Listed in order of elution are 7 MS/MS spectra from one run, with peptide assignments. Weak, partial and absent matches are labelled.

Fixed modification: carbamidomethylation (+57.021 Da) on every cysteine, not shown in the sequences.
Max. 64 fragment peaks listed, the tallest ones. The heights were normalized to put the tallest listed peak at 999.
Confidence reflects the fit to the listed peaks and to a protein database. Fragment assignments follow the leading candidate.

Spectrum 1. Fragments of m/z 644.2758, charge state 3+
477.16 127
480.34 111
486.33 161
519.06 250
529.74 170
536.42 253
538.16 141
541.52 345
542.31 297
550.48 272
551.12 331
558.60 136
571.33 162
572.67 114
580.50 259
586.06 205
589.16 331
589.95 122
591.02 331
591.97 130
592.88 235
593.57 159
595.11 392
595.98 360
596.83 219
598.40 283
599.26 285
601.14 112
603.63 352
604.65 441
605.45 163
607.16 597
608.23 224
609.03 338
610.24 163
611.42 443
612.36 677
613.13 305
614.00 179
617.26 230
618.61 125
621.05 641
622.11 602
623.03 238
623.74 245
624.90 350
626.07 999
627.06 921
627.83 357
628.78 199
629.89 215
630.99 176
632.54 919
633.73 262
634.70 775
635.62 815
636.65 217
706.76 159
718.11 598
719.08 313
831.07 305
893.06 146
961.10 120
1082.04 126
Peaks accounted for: nothing assigned
Sequences that fit: unknown
Precursor neutral mass: 1929.806 Da

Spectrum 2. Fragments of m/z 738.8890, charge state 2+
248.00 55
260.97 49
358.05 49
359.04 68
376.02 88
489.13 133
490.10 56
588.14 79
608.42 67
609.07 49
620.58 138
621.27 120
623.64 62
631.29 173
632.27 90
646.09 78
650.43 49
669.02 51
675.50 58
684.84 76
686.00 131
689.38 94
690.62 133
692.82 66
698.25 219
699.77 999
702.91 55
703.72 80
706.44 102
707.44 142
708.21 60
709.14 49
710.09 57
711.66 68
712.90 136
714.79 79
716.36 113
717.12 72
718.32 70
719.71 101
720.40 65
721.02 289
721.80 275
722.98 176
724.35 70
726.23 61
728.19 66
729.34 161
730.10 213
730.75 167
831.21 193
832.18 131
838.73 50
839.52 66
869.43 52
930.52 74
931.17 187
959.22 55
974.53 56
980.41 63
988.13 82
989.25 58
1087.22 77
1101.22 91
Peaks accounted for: 248.00 -> y2 +TK | 831.21 -> y7 | 260.97 -> b2 +FL | 730.10 -> precursor-H2O++ | 832.18 -> y7 isotope
Sequences that fit:
1. FLEQQNQVLETK (60%)
Precursor neutral mass: 1475.763 Da

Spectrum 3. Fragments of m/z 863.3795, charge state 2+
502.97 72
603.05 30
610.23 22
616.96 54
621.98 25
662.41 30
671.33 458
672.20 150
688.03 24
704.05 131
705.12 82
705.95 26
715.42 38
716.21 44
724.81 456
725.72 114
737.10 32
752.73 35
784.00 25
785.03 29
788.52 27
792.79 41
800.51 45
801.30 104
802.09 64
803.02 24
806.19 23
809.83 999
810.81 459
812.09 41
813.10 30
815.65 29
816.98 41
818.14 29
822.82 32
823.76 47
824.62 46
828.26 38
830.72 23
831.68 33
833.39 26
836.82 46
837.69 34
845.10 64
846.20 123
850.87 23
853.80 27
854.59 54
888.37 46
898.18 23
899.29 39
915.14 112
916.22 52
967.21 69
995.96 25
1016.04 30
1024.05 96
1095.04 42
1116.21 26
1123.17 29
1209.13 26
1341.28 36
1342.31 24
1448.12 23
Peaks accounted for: nothing assigned
Sequences that fit: no reliable match
Precursor neutral mass: 1724.744 Da

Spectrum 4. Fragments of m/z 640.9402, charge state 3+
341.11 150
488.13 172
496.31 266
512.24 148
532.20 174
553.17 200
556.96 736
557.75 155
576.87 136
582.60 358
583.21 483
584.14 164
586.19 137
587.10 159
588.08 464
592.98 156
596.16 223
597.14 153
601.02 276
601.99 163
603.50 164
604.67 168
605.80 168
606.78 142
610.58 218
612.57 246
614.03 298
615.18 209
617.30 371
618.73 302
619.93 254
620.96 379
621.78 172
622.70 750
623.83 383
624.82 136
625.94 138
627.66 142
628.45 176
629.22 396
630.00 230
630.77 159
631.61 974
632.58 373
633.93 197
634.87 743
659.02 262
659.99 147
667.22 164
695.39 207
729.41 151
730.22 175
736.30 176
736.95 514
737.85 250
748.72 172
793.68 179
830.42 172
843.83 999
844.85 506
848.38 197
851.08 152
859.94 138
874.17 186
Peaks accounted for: 488.13 -> b8++ | 596.16 -> b10++ +DT | 631.61 -> b11++ +A | 667.22 -> b12++ +A | 748.72 -> b13++ +Y | 874.17 -> b15++ +YS | 588.08 -> y4 or y10++ | 730.22 -> y6 or y12++
Sequences that fit:
1. DFEAHM[Oxidation]LDDTAAYYSR (35%)
Precursor neutral mass: 1919.799 Da

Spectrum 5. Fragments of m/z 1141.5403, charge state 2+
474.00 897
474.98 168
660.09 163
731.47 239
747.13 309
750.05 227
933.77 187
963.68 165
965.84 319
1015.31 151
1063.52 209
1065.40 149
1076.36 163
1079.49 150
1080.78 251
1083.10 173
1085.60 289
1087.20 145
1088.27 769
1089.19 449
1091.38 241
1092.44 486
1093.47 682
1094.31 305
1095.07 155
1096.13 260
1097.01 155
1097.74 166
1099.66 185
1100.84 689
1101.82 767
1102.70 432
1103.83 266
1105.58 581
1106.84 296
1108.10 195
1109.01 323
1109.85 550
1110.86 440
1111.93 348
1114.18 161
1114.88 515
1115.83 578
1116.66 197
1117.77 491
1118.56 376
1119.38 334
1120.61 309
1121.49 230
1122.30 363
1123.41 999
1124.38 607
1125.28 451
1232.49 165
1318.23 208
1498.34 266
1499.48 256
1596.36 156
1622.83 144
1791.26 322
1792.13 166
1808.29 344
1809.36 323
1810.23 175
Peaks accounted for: 474.00 -> y4 | 747.13 -> y7 +SSV | 1118.56 -> y11 | 1622.83 -> b16 | 660.09 -> y13++ or y6 | 474.98 -> y4 isotope | 1119.38 -> y11 isotope
Sequences that fit:
1. SVDASLIYDAESGNLSSVPDSR (40%)
Precursor neutral mass: 2281.066 Da

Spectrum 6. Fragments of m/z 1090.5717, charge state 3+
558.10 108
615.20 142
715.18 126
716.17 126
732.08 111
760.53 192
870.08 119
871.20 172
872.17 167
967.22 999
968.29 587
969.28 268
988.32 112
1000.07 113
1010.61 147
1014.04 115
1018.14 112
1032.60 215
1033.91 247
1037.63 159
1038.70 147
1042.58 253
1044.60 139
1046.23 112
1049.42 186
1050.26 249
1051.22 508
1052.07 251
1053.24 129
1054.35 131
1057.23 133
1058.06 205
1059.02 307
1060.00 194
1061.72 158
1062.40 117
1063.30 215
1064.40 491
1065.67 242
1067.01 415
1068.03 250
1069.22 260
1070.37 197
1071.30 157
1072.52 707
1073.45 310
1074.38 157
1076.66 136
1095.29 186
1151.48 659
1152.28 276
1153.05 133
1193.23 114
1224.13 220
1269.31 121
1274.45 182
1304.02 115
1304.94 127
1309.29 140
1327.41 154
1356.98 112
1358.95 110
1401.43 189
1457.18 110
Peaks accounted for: nothing assigned
Sequences that fit: unknown
Precursor neutral mass: 3268.693 Da

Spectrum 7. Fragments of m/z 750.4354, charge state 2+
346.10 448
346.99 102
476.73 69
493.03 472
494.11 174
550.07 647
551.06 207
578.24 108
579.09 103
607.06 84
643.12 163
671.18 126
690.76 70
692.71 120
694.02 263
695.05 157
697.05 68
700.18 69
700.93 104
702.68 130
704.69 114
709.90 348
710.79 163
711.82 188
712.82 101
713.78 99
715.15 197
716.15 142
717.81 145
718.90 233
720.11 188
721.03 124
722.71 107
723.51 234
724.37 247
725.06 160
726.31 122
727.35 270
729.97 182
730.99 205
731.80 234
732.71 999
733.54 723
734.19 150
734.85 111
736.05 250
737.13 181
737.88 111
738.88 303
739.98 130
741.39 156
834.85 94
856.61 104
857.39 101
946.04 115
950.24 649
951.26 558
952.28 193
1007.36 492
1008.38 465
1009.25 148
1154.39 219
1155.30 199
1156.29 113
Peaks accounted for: nothing assigned
Sequences that fit: no peptide assigned
Precursor neutral mass: 1498.856 Da

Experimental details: The protein sample was treated with trypsin for digestion. Frag. method: CID. Fragments were measured at unit resolution, so match them within 0.5 m/z.